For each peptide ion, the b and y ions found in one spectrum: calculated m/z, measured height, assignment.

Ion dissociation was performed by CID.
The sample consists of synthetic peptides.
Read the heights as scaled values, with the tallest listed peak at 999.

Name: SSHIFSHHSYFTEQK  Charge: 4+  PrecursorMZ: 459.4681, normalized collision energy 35
138.089 7 y2^2+
147.113 88 y1
175.071 126 b2
213.111 192 b4^2+
253.134 133 y4^2+
266.129 6 b7^3+
275.171 259 y2
312.130 121 b3
326.669 210 y5^2+
330.161 64 b6^2+
347.166 87 y8^3+
392.853 128 y9^3+
395.181 317 b10^3+
398.690 97 b7^2+
404.214 293 y3
408.200 69 y6^2+
421.863 100 y10^3+
425.214 78 b4
444.204 227 b11^3+
451.716 108 y7^2+
467.220 85 b8^2+
477.886 65 b12^3+
505.262 999 y4
508.581 186 y12^3+
510.736 392 b9^2+
520.246 54 y8^2+
520.900 149 b13^3+
554.267 363 y13^3+
563.587 124 b14^3+
572.283 196 b5
583.278 851 y14^3+
588.775 263 y9^2+
592.268 876 b10^2+
632.291 188 y10^2+
652.330 489 y5
659.315 108 b6
665.802 481 b11^2+
716.326 71 b12^2+
762.367 59 y12^2+
780.847 54 b13^2+
796.374 32 b7
815.393 13 y6
844.876 7 b14^2+
933.433 2 b8
1020.465 7 b9
1039.484 7 y8
1183.528 4 b10

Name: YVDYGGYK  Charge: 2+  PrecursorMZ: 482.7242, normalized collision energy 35
147.113 2 y1
263.139 235 b2
310.176 2 y2
351.658 1 y6^2+
367.198 3 y3
378.166 37 b3
401.193 2 y7^2+
424.219 25 y4
541.229 8 b4
587.282 60 y5
598.251 2 b5
655.272 1 b6
702.309 999 y6
801.378 54 y7
818.336 8 b7

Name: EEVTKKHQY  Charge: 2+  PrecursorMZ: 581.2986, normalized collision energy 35
182.081 18 y1
259.092 188 b2
294.155 58 b5^2+
310.140 319 y2
358.161 64 b3
358.203 64 b6^2+
402.722 144 y6^2+
426.732 94 b7^2+
447.199 989 y3
452.256 999 y7^2+
459.209 129 b4
490.762 835 b8^2+
516.777 202 y8^2+
575.294 262 y4
587.304 6 b5
703.389 204 y5
715.398 393 b6
804.436 403 y6
852.457 42 b7
903.505 192 y7
1032.547 15 y8